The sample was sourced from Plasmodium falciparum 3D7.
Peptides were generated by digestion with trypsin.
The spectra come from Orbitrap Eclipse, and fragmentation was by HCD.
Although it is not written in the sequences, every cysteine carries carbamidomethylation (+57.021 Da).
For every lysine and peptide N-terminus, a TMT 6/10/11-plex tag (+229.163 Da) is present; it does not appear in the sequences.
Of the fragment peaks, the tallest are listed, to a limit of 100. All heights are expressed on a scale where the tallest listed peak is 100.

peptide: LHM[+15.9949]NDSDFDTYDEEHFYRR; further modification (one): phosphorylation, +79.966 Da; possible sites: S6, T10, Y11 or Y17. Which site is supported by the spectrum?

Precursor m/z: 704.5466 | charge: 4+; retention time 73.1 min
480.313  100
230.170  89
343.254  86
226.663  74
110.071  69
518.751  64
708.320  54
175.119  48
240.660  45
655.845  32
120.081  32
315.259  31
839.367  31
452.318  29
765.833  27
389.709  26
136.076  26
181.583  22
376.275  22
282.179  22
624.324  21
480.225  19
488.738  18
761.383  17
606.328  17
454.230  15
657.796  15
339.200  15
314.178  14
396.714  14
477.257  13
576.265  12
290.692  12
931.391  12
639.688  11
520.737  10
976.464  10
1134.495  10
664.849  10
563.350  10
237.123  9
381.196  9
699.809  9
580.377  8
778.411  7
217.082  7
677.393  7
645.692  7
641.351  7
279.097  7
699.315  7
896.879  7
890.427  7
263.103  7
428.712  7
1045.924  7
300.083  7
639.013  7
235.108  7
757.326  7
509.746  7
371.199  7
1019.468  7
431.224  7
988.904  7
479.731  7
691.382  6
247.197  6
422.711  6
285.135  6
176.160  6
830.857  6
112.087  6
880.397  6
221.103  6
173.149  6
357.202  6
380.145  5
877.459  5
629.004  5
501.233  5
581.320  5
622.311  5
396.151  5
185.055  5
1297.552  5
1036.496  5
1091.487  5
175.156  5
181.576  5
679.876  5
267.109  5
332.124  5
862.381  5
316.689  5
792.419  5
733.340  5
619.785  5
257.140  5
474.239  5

The modification is on S6: LHM[+15.9949]NDS[+79.9663]DFDTYDEEHFYRR. y10 2+ at 708.320, y11 2+ at 765.833 and y12 2+ at 839.367 can be explained by S6 but not by T10. Ion evidence (y10 2+ at 708.320, y11 2+ at 765.833 and y12 2+ at 839.367) fits S6, not Y11. The site that agrees with y7 2+ at 518.751, y10 2+ at 708.320 and y12 2+ at 839.367 is S6 and not Y17.

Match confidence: near certain
Marked peaks:
175.119 → y1
641.351 → y4
778.411 → y5
389.709 → y5 2+
454.230 → y6 2+
1036.496 → y7
518.751 → y7 2+
576.265 → y8 2+
657.796 → y9 2+
708.320 → y10 2+
765.833 → y11 2+
839.367 → y12 2+
896.879 → y13 2+
343.254 → b1
480.313 → b2
240.660 → b2 2+
314.178 → b3 2+
371.199 → b4 2+
428.712 → b5 2+
477.257 → y3-NH3
624.324 → y4-NH3
761.383 → y5-NH3
381.196 → y5-NH3 2+
890.427 → y6-NH3
1019.468 → y7-NH3
509.746 → y7-H2O 2+
1134.495 → y8-NH3
1297.552 → y9-NH3
699.315 → y10-H2O 2+
699.809 → y10-NH3 2+
757.326 → y11-NH3 2+
830.857 → y12-NH3 2+
931.391 → y14-H3PO4 2+
988.904 → y15-H3PO4 2+
1045.924 → y16-H3PO4 2+
563.350 → b3-CH4SO
677.393 → b4-CH4SO
792.419 → b5-CH4SO
520.737 → b7-H3PO4 2+
315.259 → a1
452.318 → a2
217.082 → internal DT
235.108 → internal DF-CO
257.140 → internal HF-CO
263.103 → internal DF
267.109 → internal EH
279.097 → internal YD
285.135 → internal HF
380.145 → internal DTY
396.151 → internal EEH
110.071 → imm. H
112.087 → imm. R-NH3
120.081 → imm. F
136.076 → imm. Y
230.170 → tag ion